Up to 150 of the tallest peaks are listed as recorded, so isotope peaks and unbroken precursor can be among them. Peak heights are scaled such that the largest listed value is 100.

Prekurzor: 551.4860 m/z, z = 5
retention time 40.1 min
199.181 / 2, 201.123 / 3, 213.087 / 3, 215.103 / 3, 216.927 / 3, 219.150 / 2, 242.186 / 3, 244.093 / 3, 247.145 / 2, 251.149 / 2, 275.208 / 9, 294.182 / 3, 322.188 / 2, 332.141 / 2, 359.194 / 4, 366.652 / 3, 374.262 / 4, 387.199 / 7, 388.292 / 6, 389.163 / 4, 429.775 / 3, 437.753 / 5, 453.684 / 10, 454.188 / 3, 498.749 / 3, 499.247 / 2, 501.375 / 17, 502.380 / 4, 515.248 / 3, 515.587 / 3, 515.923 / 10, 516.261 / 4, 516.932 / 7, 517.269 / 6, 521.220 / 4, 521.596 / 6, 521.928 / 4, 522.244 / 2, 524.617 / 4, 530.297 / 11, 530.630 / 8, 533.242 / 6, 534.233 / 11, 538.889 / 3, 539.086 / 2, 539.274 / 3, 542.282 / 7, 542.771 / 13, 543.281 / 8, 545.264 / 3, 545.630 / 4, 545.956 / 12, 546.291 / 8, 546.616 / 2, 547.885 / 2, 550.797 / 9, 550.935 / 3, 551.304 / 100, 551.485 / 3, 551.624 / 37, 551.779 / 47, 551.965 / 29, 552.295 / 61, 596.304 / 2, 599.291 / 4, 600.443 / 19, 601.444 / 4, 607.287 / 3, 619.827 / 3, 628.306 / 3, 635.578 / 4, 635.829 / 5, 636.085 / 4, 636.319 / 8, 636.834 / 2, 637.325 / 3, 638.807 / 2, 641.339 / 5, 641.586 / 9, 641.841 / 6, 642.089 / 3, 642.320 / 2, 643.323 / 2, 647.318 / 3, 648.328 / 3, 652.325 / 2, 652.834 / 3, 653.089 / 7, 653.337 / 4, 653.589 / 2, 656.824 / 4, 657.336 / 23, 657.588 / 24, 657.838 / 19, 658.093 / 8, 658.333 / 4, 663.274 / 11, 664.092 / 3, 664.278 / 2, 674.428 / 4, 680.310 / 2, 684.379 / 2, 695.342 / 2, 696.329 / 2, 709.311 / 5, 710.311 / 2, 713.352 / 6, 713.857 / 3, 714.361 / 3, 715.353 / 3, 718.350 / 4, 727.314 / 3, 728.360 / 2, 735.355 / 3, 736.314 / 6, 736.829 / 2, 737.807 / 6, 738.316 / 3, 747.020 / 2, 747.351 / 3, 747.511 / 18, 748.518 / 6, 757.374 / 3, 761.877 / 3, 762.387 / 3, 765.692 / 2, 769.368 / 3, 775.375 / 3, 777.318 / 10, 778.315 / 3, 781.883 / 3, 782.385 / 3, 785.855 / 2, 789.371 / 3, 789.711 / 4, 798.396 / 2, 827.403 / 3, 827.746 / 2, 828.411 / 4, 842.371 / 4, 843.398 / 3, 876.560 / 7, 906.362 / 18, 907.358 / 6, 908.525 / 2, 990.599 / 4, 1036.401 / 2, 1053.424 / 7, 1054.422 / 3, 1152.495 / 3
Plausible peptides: none found
Observed mass: 2752.394 Da

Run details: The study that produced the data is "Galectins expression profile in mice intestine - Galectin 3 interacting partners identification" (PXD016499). Taxonomy: Mus musculus. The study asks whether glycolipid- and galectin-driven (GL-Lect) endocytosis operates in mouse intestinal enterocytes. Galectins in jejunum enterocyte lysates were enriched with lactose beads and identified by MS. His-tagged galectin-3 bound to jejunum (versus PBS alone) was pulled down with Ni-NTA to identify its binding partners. Sample details: strain: C57BL/6; material: jejunum enterocytes. For digestion, trypsin was used. For these spectra the fragmentation method was HCD.